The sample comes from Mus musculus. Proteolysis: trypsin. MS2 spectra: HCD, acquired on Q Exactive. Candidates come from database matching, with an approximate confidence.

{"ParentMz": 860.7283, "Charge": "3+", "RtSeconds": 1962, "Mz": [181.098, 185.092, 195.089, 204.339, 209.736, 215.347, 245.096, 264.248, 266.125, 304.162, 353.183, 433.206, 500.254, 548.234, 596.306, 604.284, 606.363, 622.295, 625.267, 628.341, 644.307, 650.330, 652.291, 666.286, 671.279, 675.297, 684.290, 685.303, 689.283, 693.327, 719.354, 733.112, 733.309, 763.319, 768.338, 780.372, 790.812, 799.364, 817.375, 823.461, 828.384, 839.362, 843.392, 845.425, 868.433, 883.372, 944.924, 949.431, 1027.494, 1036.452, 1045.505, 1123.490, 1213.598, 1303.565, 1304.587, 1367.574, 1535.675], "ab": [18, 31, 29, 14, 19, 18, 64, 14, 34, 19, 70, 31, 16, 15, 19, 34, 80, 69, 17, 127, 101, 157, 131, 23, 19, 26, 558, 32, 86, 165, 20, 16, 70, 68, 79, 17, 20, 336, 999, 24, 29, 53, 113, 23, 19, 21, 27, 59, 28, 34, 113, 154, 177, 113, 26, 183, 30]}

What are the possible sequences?
GHAPSTAAPAPSPAPM[Oxidation]SSSVQSDEER (0.99)

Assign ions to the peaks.
195.089 b2
266.125 b3
304.162 y2
353.183 PAPS internal
433.206 y3
548.234 y4
604.284 b7-18
622.295 b7
652.291 y12-64^2
675.297 y12-18^2
684.290 y12^2
693.327 b8
763.319 y6
768.338 y14^2
949.431 y8
1027.494 b12-18
1036.452 y9
1045.505 b12
1123.490 y10
1213.598 b14
1367.574 y12
1535.675 y14

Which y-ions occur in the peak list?
y2, y3, y4, y6, y8, y9, y10, y12 and y14.

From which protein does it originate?
Transmembrane protein 163 (Tmem163, Q8C996), residues 24 to 49.

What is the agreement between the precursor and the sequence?
Calculated m/z 860.7259 implies an error of +2.8 ppm.